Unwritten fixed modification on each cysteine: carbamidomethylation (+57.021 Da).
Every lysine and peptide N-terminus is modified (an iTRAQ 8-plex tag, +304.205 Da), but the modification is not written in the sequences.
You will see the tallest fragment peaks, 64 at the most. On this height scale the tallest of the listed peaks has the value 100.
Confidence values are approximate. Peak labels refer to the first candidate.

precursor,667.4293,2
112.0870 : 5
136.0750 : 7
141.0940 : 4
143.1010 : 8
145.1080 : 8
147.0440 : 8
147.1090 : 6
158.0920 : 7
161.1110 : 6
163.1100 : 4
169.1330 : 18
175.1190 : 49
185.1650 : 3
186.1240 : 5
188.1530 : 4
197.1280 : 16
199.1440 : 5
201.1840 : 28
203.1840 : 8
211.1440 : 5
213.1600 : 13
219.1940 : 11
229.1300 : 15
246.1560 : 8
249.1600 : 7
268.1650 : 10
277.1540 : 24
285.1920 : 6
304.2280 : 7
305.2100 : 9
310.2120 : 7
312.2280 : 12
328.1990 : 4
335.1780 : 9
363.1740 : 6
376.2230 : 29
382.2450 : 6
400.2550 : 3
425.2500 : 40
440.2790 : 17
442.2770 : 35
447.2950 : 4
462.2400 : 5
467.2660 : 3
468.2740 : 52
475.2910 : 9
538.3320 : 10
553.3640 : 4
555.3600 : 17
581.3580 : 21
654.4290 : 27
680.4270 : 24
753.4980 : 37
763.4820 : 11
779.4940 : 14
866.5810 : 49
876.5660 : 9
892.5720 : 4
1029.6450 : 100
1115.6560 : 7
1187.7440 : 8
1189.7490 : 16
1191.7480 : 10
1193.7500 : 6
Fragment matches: {"175.1190": "y1", "246.1560": "y2", "442.2770": "y4", "555.3600": "y5", "654.4290": "y6", "753.4980": "y7", "866.5810": "y8", "468.2740": "b1", "581.3580": "b2", "680.4270": "b3", "779.4940": "b4", "892.5720": "b5", "158.0920": "y1-NH3", "229.1300": "y2-NH3", "328.1990": "y3-NH3", "425.2500": "y4-NH3", "538.3320": "y5-NH3", "440.2790": "a1", "553.3640": "a2", "169.1330": "internal-PV-CO", "185.1650": "internal-IV-CO", "197.1280": "internal-PV", "199.1440": "internal-VV", "211.1440": "internal-LP", "213.1600": "internal-IV", "268.1650": "internal-PVA", "310.2120": "internal-VLP", "312.2280": "internal-IVV", "112.0870": "immonium R-NH3", "136.0750": "immonium Y", "305.2100": "intact tag"}
Interpretation: YIVVLPVAR
ID confidence: confident, 99%
Molecular formula: C57[13C]7H108N15[15N]O14 | Precursor mass error: +0.3 ppm | Bond coverage: 7 of 8 | Organism: Phaeodactylum tricornutum | Observed mass: 1332.844 Da

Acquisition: Sample from Phaeodactylum tricornutum. Enzymatic digestion was performed using trypsin. The peptides were measured on LTQ Orbitrap Velos.